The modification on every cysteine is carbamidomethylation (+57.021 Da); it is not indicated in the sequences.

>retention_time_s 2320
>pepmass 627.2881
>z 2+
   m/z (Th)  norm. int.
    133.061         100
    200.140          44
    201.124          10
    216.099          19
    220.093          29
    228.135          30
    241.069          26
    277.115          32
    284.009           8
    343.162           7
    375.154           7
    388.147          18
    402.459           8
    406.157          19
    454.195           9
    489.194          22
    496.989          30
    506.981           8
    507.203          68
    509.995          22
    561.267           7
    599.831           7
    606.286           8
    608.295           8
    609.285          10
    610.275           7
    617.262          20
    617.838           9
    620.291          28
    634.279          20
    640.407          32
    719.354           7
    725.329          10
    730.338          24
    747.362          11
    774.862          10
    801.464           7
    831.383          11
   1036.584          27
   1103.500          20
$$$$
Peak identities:
133.061: y1 +N
220.093: y2 +S
277.115: y3 +G
406.157: y4 +E
507.203: y5 +T
620.291: y6 +L
228.135: b2 +NL
343.162: b3 +N[Deamidated]
634.279: b6 +GAY
747.362: b7 +L
388.147: y4-H2O
489.194: y5-H2O
454.195: b5-NH3
617.262: b6-NH3
730.338: b7-NH3
831.383: b8-NH3
1103.500: b11-H2O
200.140: a2
606.286: a6
375.154: int(TEGS)
Best hit: NLN[Deamidated]GAYLTEGSN
Confidence: very high
Not ruled out: none
Elemental formula: C52H80N14O22
Calculated mass: 1252.5572 Da
Matched intensity: 66%
From protein: Ubiquitin carboxyl-terminal hydrolase 16 (USP16, Q9Y5T5)
Protein's organism: Homo sapiens
Observed mass: 1252.562 Da
Order taken from the database: N1-L2, G4-Y6

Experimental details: The sample comes from Homo sapiens. MS/MS fragmentation: HCD.